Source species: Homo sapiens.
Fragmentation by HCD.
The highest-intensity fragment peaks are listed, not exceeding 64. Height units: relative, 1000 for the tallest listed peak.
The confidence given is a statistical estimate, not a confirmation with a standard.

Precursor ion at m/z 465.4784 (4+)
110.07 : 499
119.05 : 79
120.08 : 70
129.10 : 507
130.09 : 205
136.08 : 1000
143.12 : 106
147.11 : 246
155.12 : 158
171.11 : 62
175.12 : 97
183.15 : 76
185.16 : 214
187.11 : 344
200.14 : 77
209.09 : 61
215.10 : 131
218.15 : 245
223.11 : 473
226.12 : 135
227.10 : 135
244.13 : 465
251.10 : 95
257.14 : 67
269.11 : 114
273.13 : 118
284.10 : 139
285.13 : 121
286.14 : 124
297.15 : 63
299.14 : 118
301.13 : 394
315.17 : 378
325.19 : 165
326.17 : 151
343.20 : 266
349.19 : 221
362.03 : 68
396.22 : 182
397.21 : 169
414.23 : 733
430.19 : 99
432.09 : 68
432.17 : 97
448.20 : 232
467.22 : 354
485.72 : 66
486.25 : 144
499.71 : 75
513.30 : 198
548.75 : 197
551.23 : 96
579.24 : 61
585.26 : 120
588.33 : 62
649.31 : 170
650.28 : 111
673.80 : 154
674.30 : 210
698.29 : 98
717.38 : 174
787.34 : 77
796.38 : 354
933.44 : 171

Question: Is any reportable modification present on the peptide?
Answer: No, none.

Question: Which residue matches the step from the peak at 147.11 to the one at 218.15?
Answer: Difference 71.04, in line with alanine (A) (residue mass 71.04).

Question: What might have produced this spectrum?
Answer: KDVAVSYYHFYHMAK (high)

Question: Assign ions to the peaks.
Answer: 110.07 = H immonium, 120.08 = F immonium, 129.10 = y(1)-H2O, 130.09 = y(1)-NH3, 136.08 = Y immonium, 143.12 = internal-VA-CO, 147.11 = y(1), 171.11 = internal-VA, 187.11 = internal-VS, 200.14 = y(2)-H2O, 215.10 = internal-DV, 218.15 = y(2), 223.11 = internal-SY-CO, 226.12 = b(2)-H2O, 227.10 = b(2)-NH3, 244.13 = b(2), 251.10 = internal-SY, 257.14 = internal-HF-CO, 269.11 = internal-HM, 273.13 = internal-YH-CO, 285.13 = internal-HF, 286.14 = internal-DVA, 301.13 = internal-YH, 325.19 = b(3)-H2O, 326.17 = b(3)-NH3, 343.20 = b(3), 349.19 = y(3), 396.22 = b(4)-H2O, 397.21 = b(4)-NH3, 414.23 = b(4), 432.17 = internal-YHM, 448.20 = internal-YHF, 467.22 = y(7) 2+, 513.30 = b(5), 548.75 = y(8) 2+, 551.23 = internal-SYYH, 579.24 = internal-FYHM, 585.26 = internal-HFYH, 649.31 = y(5), 673.80 = y(10) 2+, 674.30 = y(10) 2+ M+1, 796.38 = y(6), 933.44 = y(7)

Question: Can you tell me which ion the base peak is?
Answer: Ion Y immonium is the peak at m/z 136.08: the immonium ion of tyrosine.

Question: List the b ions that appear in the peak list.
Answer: b2, b3, b4 and b5.